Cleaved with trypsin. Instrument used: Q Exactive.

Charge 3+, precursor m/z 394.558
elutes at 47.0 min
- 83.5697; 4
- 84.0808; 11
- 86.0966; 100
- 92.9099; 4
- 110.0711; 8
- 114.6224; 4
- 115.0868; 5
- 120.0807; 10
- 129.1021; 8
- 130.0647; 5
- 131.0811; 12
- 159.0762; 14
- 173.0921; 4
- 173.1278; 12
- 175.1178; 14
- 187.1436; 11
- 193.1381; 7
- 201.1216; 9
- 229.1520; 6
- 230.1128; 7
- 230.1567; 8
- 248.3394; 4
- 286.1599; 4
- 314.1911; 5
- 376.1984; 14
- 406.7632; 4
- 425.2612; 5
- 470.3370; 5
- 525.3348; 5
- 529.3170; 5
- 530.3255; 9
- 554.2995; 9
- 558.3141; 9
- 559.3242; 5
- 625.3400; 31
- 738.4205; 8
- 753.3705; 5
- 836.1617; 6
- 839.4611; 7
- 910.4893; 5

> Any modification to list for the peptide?
None.

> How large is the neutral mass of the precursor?
It is 1180.652 Da, since (m/z − 1.00728) × 3 gives that value.

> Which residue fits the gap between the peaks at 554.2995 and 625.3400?
The gap is 71.0405, which matches alanine (A), residue mass 71.0371.

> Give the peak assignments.
86.0966 imm(L/I); 110.0711 imm(H); 131.0811 internal SA-28; 159.0762 internal SA; 173.0921 internal AT; 173.1278 a2; 175.1178 y1; 201.1216 b2; 230.1128 internal SAA; 425.2612 y3; 554.2995 y4; 625.3400 y5; 738.4205 y6; 839.4611 y7

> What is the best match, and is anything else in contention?
LSAATIAEHLR
P(correct): 99%